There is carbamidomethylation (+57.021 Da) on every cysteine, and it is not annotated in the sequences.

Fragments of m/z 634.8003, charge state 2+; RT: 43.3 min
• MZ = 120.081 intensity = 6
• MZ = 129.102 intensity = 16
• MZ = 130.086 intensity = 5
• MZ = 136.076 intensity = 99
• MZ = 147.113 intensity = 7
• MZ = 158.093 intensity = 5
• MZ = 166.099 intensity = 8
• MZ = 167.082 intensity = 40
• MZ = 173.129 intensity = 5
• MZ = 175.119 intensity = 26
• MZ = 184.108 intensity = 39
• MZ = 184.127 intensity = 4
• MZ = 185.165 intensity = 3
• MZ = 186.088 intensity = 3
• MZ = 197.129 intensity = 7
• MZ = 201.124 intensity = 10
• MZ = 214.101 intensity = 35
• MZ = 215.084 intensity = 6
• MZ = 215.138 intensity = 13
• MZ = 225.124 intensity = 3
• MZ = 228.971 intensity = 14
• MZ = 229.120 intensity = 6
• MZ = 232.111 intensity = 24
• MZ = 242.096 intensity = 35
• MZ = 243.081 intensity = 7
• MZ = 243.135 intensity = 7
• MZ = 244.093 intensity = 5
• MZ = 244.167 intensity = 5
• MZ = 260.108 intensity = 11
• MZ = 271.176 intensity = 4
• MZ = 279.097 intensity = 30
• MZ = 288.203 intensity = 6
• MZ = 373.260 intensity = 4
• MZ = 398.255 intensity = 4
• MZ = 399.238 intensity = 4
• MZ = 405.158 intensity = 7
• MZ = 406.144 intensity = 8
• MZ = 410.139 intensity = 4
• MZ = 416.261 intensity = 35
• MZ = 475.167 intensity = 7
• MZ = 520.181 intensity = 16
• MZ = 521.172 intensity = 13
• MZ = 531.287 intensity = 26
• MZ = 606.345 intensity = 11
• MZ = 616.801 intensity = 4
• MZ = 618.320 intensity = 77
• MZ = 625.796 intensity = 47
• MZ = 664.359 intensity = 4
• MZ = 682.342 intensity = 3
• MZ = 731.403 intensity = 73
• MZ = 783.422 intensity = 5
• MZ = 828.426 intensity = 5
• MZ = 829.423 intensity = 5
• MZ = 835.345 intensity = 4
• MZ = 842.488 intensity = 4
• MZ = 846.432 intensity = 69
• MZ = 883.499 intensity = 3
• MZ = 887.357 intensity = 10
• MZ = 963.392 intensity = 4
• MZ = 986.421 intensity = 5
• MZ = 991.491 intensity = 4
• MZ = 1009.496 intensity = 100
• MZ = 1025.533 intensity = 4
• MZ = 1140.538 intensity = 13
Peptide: QMYDLSDQIR
Confidence: almost certain
Modifications: none | Theoretical neutral mass: 1267.5867 Da | Precursor error: -0.5 ppm | Cleavages seen: 9 of 9 | Stretches of unproven order: none
Ions assigned:
| m/z | ion |
|---|---|
| 175.119 | y1 +R |
| 288.203 | y2 +I |
| 416.261 | y3 +Q |
| 531.287 | y4 +D |
| 618.320 | y5 +S |
| 731.403 | y6 +L |
| 846.432 | y7 +D |
| 1009.496 | y8 +Y |
| 1140.538 | y9 +M |
| 260.108 | b2 +QM |
| 158.093 | y1-17 |
| 271.176 | y2-17 |
| 399.238 | y3-17 |
| 828.426 | y7-18 |
| 991.491 | y8-18 |
| 242.096 | b2-18 |
| 243.081 | b2-17 |
| 405.158 | b3-18 |
| 406.144 | b3-17 |
| 520.181 | b4-18 |
| 521.172 | b4-17 |
| 963.392 | b8-18 |
| 232.111 | a2 |
| 625.796 | precursor-18^2 |
| 173.129 | internal LS-28 |
| 201.124 | internal LS |
| 229.120 | internal DL |
| 244.093 | internal DQ |
| 279.097 | internal YD |
| 410.139 | internal MYD |
| 136.076 | imm(Y) |

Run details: Recorded for this sample: organism: Metallosphaera javensis and Candidatus Micrarchaeota ARM-1; material: whole cells; treatment: co-culture with symbiont ARM-1. Protease: trypsin. MS instrument: Orbitrap Exploris 480 | fragmentation: HCD.